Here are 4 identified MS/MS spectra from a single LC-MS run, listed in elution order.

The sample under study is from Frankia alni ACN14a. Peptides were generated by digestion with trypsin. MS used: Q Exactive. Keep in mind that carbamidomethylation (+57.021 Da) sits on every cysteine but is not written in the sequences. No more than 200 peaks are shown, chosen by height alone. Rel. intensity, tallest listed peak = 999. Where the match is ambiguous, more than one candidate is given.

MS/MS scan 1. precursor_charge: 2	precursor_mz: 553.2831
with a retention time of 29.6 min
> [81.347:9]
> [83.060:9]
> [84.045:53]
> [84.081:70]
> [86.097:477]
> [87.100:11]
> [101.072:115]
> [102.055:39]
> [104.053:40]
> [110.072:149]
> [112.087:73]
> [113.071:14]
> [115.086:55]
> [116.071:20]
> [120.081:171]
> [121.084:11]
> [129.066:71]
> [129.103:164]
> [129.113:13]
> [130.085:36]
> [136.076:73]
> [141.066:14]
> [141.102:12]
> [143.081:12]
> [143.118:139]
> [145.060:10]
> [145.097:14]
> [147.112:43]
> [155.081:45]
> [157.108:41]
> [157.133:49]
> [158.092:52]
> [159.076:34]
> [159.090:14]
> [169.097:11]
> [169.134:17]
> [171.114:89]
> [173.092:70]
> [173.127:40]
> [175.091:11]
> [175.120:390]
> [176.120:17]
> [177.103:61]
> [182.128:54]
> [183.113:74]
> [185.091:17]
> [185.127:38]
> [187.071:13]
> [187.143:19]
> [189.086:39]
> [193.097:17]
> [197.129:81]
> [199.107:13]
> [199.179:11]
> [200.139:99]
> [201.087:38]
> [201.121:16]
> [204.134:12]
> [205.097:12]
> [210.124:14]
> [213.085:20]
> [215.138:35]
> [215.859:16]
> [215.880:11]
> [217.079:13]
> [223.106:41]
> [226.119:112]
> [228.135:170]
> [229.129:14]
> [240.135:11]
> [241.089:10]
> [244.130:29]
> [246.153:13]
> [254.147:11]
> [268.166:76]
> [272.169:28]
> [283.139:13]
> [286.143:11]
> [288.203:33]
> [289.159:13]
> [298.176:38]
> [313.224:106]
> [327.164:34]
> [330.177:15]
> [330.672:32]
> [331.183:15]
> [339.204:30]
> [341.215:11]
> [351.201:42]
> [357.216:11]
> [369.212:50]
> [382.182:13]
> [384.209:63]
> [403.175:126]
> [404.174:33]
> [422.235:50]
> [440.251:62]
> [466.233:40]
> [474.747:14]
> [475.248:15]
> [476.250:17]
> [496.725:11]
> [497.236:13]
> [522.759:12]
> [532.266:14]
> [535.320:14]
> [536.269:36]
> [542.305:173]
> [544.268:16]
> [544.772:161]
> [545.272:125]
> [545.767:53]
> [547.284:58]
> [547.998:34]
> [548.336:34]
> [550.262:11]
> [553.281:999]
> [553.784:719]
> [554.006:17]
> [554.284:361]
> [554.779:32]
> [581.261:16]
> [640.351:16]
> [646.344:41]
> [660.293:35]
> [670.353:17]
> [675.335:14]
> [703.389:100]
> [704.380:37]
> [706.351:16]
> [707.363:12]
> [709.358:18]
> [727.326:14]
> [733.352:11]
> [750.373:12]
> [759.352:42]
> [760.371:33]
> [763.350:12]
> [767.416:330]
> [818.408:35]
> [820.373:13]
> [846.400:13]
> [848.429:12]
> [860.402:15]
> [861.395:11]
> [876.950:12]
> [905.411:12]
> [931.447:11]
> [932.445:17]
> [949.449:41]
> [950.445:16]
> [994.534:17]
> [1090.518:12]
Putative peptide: RMDWAVTAR 0.99
PTMs: none
Monoisotopic mass: 1104.5498 Da
Backbone bonds with an ion: 7 of 8
Ions assigned: 104.053 = Imm-M; 112.087 = Imm-R-NH3; 129.113 = a1; 157.108 = y1-H2O; 158.092 = y1-NH3; 159.090 = Imm-W; 175.120 = y1; 229.129 = y2-NH3; 246.153 = y2; 330.177 = y3-NH3; 403.175 = b3; 404.174 = b3 13C; 466.233 = b8²⁺; 544.268 = parent-H2O²⁺; 544.772 = parent-NH3²⁺; 545.272 = parent-NH3²⁺ 13C; 553.281 = parent²⁺; 553.784 = parent²⁺ 13C; 554.284 = parent²⁺ 13C2; 660.293 = b5; 703.389 = y6; 759.352 = b6; 818.408 = y7; 860.402 = b7; 931.447 = b8; 932.445 = y8-NH3; 949.449 = y8; 950.445 = y8 13C

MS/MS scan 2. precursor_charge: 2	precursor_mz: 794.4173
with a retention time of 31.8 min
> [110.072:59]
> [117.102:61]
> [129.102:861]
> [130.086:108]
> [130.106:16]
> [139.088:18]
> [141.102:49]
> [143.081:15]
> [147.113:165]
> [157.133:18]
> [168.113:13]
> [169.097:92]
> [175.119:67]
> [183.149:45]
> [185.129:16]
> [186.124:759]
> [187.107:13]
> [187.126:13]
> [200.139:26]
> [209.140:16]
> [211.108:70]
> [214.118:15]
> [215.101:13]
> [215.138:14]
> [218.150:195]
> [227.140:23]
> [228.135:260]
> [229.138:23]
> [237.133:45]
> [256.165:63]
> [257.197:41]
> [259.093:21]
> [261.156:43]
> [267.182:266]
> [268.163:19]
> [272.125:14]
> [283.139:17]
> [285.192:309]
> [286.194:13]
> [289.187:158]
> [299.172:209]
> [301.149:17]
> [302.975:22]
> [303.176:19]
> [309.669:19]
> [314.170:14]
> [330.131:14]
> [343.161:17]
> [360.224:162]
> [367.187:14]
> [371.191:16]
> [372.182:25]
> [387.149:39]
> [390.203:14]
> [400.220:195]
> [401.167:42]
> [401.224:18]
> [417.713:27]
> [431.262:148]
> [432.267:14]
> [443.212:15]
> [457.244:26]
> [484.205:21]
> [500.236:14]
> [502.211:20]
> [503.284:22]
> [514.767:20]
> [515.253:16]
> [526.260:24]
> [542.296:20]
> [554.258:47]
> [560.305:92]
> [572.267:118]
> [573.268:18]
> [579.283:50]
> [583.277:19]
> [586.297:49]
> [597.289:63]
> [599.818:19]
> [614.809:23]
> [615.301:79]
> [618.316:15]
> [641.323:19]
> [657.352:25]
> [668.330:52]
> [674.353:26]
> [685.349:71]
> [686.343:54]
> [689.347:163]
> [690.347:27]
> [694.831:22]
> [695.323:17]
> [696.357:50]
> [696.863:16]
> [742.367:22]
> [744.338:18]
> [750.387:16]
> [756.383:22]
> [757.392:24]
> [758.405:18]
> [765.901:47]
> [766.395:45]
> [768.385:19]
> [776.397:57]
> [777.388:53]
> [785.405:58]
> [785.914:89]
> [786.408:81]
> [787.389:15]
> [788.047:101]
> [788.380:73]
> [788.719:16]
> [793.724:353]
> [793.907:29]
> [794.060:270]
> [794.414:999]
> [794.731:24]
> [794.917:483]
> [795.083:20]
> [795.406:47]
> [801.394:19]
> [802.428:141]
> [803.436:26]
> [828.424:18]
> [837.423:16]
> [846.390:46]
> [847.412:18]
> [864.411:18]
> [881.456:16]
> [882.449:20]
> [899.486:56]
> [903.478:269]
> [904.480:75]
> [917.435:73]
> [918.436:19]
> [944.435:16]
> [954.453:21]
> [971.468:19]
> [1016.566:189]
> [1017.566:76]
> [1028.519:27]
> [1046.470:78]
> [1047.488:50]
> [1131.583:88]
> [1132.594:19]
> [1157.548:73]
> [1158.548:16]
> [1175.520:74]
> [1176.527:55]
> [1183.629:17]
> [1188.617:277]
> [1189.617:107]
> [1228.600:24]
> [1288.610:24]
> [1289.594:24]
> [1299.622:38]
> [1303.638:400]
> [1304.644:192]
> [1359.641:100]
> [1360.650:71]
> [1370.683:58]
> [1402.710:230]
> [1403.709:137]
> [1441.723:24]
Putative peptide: GKVDGDLTIEEAAAAK 0.99
PTMs: none
Monoisotopic mass: 1586.8152 Da
Backbone bonds with an ion: 15 of 15
Ions assigned: 129.102 = y1-H2O; 130.086 = y1-NH3; 130.106 = y1-H2O 13C; 143.081 = internal AA; 147.113 = y1; 168.113 = b2-H2O; 169.097 = b2-NH3; 186.124 = b2; 187.107 = internal VD-CO; 187.126 = b2 13C; 200.139 = y2-H2O; 214.118 = internal AAA; 215.101 = internal VD; 215.138 = internal LT; 218.150 = y2; 257.197 = a3; 259.093 = internal EE; 267.182 = b3-H2O; 268.163 = b3-NH3; 272.125 = internal VDG; 285.192 = b3; 286.194 = b3 13C; 289.187 = y3; 330.131 = internal EEA; 343.161 = internal EAAA; 360.224 = y4; 387.149 = internal VDGD; 400.220 = b4; 401.167 = internal DGDL; 401.224 = b4 13C; 431.262 = y5; 432.267 = y5 13C; 443.212 = internal IEEA; 457.244 = b5; 514.767 = b10²⁺; 542.296 = y6-H2O; 554.258 = b6-H2O; 560.305 = y6; 572.267 = b6; 573.268 = b6 13C; 579.283 = b11²⁺; 586.297 = y12-NH3²⁺; 614.809 = b12²⁺; 641.323 = b13-H2O²⁺; 668.330 = b7-NH3; 685.349 = b7; 689.347 = y7; 690.347 = y7 13C; 757.392 = y15-NH3²⁺; 765.901 = y15²⁺; 768.385 = b8-H2O; 785.405 = parent-H2O²⁺; 785.914 = parent-NH3²⁺; 794.414 = parent²⁺; 794.917 = parent²⁺ 13C; 802.428 = y8; 803.436 = y8 13C; 882.449 = b9-NH3; 899.486 = b9; 903.478 = y9; 904.480 = y9 13C; 1016.566 = y10; 1017.566 = y10 13C; 1028.519 = b10; 1131.583 = y11; 1132.594 = y11 13C; 1188.617 = y12; 1189.617 = y12 13C; 1228.600 = b12; 1303.638 = y13; 1304.644 = y13 13C; 1370.683 = b14; 1402.710 = y14; 1403.709 = y14 13C; 1441.723 = b15

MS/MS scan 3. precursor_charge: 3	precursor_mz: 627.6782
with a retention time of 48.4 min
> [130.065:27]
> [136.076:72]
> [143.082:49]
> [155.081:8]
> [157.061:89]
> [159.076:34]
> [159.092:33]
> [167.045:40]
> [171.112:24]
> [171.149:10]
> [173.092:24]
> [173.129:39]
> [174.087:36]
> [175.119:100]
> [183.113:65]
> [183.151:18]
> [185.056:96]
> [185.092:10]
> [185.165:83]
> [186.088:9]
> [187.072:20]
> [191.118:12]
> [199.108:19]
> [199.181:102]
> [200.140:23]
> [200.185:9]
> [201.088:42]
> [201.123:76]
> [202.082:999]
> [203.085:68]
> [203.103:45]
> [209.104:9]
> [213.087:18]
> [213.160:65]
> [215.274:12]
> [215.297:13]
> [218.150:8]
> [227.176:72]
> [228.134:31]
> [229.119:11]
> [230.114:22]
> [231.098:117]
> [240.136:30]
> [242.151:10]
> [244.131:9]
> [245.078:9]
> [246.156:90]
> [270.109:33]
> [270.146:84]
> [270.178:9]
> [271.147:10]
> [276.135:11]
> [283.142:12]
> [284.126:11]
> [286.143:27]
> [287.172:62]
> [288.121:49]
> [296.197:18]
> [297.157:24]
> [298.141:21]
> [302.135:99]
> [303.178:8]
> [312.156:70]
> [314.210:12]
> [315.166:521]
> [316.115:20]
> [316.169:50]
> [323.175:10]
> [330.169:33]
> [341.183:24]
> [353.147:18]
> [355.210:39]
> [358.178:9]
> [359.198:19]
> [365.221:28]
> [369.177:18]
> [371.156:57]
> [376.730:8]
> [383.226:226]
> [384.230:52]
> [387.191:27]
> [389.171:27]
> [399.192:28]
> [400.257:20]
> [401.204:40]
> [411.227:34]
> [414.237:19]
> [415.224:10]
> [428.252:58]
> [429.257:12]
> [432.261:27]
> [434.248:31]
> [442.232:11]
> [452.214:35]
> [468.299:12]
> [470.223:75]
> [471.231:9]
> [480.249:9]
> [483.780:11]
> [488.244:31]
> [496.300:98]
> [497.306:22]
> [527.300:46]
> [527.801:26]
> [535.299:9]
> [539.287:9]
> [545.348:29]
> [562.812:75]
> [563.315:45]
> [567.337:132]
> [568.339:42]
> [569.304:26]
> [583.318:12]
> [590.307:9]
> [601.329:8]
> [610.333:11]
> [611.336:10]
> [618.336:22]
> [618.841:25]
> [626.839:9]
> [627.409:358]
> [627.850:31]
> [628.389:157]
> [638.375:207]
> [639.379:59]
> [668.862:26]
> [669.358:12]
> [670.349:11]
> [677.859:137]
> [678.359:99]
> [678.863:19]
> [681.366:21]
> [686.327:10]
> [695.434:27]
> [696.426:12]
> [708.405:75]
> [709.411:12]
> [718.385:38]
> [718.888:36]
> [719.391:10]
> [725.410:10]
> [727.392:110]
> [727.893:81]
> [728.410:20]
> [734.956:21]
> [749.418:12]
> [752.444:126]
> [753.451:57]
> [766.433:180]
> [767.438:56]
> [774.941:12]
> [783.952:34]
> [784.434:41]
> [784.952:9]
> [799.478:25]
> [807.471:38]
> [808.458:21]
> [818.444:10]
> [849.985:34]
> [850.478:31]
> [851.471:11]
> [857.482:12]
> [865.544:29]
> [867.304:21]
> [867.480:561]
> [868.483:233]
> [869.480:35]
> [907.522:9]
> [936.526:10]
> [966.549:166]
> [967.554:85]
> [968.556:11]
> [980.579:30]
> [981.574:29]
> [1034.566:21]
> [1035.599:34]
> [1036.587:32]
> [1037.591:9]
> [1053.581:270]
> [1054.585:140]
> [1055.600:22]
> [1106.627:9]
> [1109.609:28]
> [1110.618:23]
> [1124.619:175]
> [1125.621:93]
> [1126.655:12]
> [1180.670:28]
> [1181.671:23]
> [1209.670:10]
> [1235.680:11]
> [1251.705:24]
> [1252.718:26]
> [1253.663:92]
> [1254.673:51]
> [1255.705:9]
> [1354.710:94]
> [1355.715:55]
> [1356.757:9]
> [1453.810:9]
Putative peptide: SNLIVTEASVTQAALHAR 0.99
PTMs: none
Monoisotopic mass: 1880.0116 Da
Backbone bonds with an ion: 15 of 17
Ions assigned: 143.082 = internal AA; 159.076 = internal AS; 173.092 = internal EA-CO; 173.129 = internal VT-CO; 174.087 = a2; 175.119 = y1; 183.113 = internal VT-H2O; 185.056 = b2-NH3; 185.165 = internal IV-CO; 199.181 = internal LI-CO; 200.140 = internal NL-CO; 200.185 = internal LI-CO 13C; 201.088 = internal EA; 201.123 = internal VT; 202.082 = b2; 203.085 = b2 13C; 203.103 = internal TE-CO; 209.104 = internal HA; 213.087 = internal TE-H2O; 213.160 = internal IV; 227.176 = internal LI; 228.134 = internal NL; 230.114 = internal TQ; 231.098 = internal TE; 246.156 = y2; 270.109 = internal EAS-H2O; 284.126 = internal TEA-H2O; 287.172 = a3; 288.121 = internal EAS; 296.197 = internal IVT-H2O; 297.157 = b3-H2O; 298.141 = b3-NH3; 302.135 = internal TEA; 312.156 = internal VTE-H2O; 314.210 = internal IVT; 315.166 = b3; 316.169 = b3 13C; 330.169 = internal VTE; 387.191 = internal EASV; 400.257 = a4; 401.204 = internal VTEA; 411.227 = b4-NH3; 428.252 = b4; 429.257 = b4 13C; 434.248 = y8²⁺; 483.780 = y9²⁺; 496.300 = y4; 497.306 = y4 13C; 562.812 = y11²⁺; 563.315 = y11²⁺ 13C; 567.337 = y5; 568.339 = y5 13C; 638.375 = y6; 639.379 = y6 13C; 677.859 = y13²⁺; 678.359 = y13²⁺ 13C; 678.863 = y13²⁺ 13C2; 718.385 = y14-H2O²⁺; 718.888 = y14-H2O²⁺ 13C; 719.391 = y14-H2O²⁺ 13C2; 727.392 = y14²⁺; 727.893 = y14²⁺ 13C; 766.433 = y7; 767.438 = y7 13C; 818.444 = b16²⁺; 867.480 = y8; 868.483 = y8 13C; 869.480 = y8 13C2; 966.549 = y9; 967.554 = y9 13C; 968.556 = y9 13C2; 1053.581 = y10; 1054.585 = y10 13C; 1124.619 = y11; 1125.621 = y11 13C; 1253.663 = y12; 1254.673 = y12 13C; 1354.710 = y13; 1355.715 = y13 13C

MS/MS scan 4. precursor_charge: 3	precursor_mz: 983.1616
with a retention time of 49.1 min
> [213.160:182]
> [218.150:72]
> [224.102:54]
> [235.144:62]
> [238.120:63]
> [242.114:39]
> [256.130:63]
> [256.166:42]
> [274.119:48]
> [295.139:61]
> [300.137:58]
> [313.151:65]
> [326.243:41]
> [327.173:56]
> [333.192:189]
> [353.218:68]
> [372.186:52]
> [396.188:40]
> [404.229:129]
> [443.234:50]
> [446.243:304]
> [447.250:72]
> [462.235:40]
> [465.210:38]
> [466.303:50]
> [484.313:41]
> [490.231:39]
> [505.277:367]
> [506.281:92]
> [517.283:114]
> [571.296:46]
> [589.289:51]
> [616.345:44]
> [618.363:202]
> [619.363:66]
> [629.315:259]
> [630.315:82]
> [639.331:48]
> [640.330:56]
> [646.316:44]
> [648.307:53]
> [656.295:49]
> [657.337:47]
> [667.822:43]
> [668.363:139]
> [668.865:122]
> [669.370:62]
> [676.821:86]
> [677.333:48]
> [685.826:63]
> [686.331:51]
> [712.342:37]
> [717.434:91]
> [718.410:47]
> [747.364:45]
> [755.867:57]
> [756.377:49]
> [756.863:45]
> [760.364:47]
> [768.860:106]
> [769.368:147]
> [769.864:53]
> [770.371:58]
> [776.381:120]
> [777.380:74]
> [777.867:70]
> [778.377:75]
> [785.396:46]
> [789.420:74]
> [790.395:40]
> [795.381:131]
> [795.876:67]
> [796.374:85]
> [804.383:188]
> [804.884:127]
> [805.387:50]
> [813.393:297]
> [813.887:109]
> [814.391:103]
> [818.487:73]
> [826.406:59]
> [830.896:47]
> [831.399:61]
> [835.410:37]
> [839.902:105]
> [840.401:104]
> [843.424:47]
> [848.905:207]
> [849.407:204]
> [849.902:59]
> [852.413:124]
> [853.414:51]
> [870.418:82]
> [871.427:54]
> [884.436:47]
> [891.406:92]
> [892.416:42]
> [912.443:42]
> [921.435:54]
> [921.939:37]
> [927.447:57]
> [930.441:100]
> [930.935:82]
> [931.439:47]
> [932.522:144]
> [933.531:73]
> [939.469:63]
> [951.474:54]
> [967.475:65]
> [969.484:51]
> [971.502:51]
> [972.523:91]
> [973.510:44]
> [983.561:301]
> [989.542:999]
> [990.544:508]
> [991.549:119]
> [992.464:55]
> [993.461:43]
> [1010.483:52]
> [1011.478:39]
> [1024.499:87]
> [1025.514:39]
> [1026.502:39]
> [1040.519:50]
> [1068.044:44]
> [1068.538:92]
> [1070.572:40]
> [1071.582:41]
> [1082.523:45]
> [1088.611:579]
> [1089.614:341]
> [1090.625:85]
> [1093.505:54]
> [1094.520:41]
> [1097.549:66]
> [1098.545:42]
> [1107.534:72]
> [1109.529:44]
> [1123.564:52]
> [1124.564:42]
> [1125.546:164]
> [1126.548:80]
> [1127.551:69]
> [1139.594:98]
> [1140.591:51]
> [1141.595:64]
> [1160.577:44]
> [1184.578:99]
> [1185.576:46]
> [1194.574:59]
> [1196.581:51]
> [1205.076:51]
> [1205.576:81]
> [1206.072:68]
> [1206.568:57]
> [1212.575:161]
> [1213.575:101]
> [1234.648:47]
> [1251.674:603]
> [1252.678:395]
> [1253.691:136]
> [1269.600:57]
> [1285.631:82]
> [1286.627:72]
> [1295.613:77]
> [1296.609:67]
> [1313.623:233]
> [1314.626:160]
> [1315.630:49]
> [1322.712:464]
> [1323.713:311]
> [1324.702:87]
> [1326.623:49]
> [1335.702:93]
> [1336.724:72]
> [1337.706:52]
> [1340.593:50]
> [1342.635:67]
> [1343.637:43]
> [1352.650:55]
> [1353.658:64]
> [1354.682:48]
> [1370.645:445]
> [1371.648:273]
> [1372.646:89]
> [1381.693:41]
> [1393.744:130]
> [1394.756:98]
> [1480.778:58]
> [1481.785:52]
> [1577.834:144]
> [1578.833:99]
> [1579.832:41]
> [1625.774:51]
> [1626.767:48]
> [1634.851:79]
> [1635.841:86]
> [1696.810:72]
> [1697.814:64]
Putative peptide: WSAQRPSPGGTSTGPSAAYVGNTVITAWK 0.98
PTMs: none
Monoisotopic mass: 2946.4624 Da
Backbone bonds with an ion: 22 of 28
Ions assigned: 213.160 = internal VI; 224.102 = internal SPG-H2O; 238.120 = internal TGP-H2O; 242.114 = internal SPG; 256.130 = internal TGP; 274.119 = b2; 313.151 = internal PGGT; 333.192 = y2; 372.186 = internal VGNT; 396.188 = internal PSPGG; 404.229 = y3; 443.234 = internal SAQR; 490.231 = internal PSAAY; 505.277 = y4; 506.281 = y4 13C; 618.363 = y5; 619.363 = y5 13C; 629.315 = b5; 630.315 = b5 13C; 648.307 = b13-H2O²⁺; 676.821 = b14-H2O²⁺; 685.826 = b14²⁺; 686.331 = b14²⁺ 13C; 717.434 = y6; 768.860 = b16-H2O²⁺; 769.368 = b16-H2O²⁺ 13C; 769.864 = b16-H2O²⁺ 13C2; 770.371 = b16-H2O²⁺ 13C3; 777.867 = b16²⁺; 789.420 = y15²⁺; 795.381 = b7-H2O; 796.374 = b7-NH3; 804.383 = b17-H2O²⁺; 804.884 = b17-H2O²⁺ 13C; 805.387 = b17-H2O²⁺ 13C2; 813.393 = b7; 814.391 = b7 13C; 818.487 = y7; 839.902 = b18-H2O²⁺; 840.401 = b18-H2O²⁺ 13C; 848.905 = b18²⁺; 849.407 = b18²⁺ 13C; 849.902 = b18²⁺ 13C2; 921.435 = b19-H2O²⁺; 921.939 = b19-H2O²⁺ 13C; 930.441 = b19²⁺; 930.935 = b19²⁺ 13C; 931.439 = b19²⁺ 13C2; 932.522 = y8; 933.531 = y8 13C; 967.475 = b9; 972.523 = y9-NH3; 989.542 = y9; 990.544 = y9 13C; 991.549 = y9 13C2; 1024.499 = b10; 1068.044 = y22²⁺; 1068.538 = y22²⁺ 13C; 1071.582 = y10-NH3; 1088.611 = y10; 1089.614 = y10 13C; 1090.625 = y10 13C2; 1097.549 = a11; 1098.545 = a11 13C; 1107.534 = b11-H2O; 1125.546 = b11; 1126.548 = b11 13C; 1127.551 = b11 13C2; 1184.578 = a12; 1185.576 = a12 13C; 1194.574 = b12-H2O; 1212.575 = b12; 1213.575 = b12 13C; 1234.648 = y11-NH3; 1251.674 = y11; 1252.678 = y11 13C; 1253.691 = y11 13C2; 1285.631 = a13; 1286.627 = a13 13C; 1295.613 = b13-H2O; 1296.609 = b13-H2O 13C; 1313.623 = b13; 1314.626 = b13 13C; 1315.630 = b13 13C2; 1322.712 = y12; 1323.713 = y12 13C; 1352.650 = b14-H2O; 1353.658 = b14-H2O 13C; 1370.645 = b14; 1371.648 = b14 13C; 1372.646 = b14 13C2; 1393.744 = y13; 1394.756 = y13 13C; 1480.778 = y14; 1481.785 = y14 13C; 1577.834 = y15; 1578.833 = y15 13C; 1579.832 = y15 13C2; 1625.774 = b17; 1626.767 = b17 13C; 1634.851 = y16; 1635.841 = y16 13C; 1696.810 = b18; 1697.814 = b18 13C